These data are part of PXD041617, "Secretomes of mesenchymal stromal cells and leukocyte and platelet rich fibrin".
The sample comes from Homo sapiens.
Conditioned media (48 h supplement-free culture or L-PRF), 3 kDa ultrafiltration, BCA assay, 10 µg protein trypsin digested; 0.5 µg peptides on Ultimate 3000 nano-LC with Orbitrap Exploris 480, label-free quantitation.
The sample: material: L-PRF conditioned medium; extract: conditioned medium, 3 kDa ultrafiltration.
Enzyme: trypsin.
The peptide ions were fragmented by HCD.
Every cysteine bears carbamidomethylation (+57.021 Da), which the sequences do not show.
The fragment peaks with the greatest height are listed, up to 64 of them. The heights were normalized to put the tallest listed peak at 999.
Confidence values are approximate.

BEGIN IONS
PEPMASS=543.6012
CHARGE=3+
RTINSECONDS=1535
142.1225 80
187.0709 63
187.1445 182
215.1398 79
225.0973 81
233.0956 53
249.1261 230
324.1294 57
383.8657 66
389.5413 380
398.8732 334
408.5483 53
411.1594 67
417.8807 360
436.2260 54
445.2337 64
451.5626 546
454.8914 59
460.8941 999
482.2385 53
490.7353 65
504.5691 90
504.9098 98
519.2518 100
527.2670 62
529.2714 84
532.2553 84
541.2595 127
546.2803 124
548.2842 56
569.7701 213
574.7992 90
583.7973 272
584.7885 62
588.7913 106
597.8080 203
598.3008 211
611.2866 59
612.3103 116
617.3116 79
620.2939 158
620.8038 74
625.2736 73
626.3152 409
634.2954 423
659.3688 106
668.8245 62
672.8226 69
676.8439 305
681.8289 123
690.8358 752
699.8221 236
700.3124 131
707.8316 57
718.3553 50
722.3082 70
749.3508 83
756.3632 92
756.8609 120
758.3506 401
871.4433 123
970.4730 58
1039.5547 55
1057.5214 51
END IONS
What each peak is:
249.1261,y_2
758.3506,y_7
707.8316,y_12++
215.1398,b_2
659.3688,b_5
871.4433,b_7
436.2260,b_7++
529.2714,b_9++
597.8080,b_10++
626.3152,b_11++
690.8358,b_12++
756.3632,b_13++
541.2595,y_10-NH3++
749.3508,y_13-H2O++
588.7913,b_10-H2O++
617.3116,b_11-H2O++
681.8289,b_12-H2O++
187.1445,a_2
324.1294,HGE internal
411.1594,SHGE internal
445.2337,CRK internal
546.2803,TCRK internal
756.8609,b_13++ iso1
Peptide matches:
1. ITCRKPDVSHGEMV 0.99
Modifications: only the fixed ones | Molecular formula: C67H113N21O22S2 | Calculated mass: 1627.7810 Da | Precursor mass error: +0.4 ppm | Source protein: C4b-binding protein alpha chain (C4BPA, P04003) | Protein positions: 237-250 | Protein's organism: Homo sapiens | Residues the ladder does not order: I1-T2, C3-K5, P6-D7, V8-S9